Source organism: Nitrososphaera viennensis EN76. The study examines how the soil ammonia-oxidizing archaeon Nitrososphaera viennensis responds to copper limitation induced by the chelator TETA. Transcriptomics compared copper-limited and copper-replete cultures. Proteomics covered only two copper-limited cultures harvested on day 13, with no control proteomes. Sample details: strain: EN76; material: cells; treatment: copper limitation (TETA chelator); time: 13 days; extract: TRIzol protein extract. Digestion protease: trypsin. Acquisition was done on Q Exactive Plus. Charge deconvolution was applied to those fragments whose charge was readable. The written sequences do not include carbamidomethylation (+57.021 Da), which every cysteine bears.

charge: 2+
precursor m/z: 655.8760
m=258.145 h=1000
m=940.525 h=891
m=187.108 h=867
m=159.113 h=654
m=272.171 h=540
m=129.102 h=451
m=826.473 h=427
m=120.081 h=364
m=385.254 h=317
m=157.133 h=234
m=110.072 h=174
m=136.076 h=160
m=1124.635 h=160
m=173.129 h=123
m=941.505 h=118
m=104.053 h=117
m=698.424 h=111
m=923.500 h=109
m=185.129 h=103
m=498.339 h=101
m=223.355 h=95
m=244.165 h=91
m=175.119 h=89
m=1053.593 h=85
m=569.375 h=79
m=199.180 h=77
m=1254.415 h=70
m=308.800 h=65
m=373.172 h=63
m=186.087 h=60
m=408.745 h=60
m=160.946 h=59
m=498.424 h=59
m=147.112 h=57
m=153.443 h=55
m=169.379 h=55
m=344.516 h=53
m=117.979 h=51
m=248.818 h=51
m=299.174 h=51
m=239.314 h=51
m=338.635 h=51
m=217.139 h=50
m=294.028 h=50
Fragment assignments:
157.133: int AL-CO
159.113: a2
175.119: y1
185.129: int AL
187.108: b2
258.145: b3
272.171: y2
385.254: y3
498.339: y4
569.375: y5
698.424: y6
826.473: y8
923.500: y9-NH3
940.525: y9
1053.593: y10
1124.635: y11
Candidate sequences:
  SVALNGAEALIPR [99%]
Modified residues: none
Precursor error: +1.6 ppm
Intensity explained: 67%
Bond coverage: 10 of 12
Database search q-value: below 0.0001
From protein: 2-(3-amino-3-carboxypropyl)histidine synthase (NVIE_013020, A0A060HQU2)